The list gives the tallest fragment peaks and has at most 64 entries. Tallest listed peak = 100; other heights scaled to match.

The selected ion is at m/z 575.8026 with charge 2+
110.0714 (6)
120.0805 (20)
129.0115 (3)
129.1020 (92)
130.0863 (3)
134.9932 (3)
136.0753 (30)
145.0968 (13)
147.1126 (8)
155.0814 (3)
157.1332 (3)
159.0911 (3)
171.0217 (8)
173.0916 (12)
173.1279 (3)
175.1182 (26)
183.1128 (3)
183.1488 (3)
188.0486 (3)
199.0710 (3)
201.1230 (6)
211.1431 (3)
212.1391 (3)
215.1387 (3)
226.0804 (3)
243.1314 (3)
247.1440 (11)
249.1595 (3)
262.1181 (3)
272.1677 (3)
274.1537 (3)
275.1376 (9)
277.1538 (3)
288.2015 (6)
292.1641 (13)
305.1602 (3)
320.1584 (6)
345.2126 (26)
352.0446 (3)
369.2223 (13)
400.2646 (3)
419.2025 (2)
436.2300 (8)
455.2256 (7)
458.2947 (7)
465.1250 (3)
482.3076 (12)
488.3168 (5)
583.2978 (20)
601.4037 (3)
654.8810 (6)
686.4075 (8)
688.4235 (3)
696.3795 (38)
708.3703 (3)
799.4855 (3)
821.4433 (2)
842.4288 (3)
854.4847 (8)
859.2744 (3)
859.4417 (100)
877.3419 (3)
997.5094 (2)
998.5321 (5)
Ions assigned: y1 +R at 175.1182, y3 +NF at 436.2300, y4 +F at 583.2978, y5 +L at 696.3795, y6 +Y at 859.4417, b2 +YK at 292.1641, b3 +Y at 455.2256, y2-NH3 at 305.1602, y3-NH3 at 419.2025, b2-H2O at 274.1537, b2-NH3 at 275.1376, internal YL-CO at 249.1595, internal FN at 262.1181, internal YL at 277.1538, imm F at 120.0805, imm Y at 136.0753
Suggested sequence: YKYLFNFR (confidence 0.99)
Calculated monoisotopic mass: 1149.5971 Da | Backbone bonds with an ion: 5 of 7 | Protein match: Protein O-glucosyltransferase 1 (POGLUT1, Q8NBL1) | Residues: 265-272 | Species: Homo sapiens | Order not fixed by the main ion series: Y1-K2, N6-F7

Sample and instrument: The biological material was derived from Homo sapiens. Digestion was done with trypsin. Fragmented using HCD.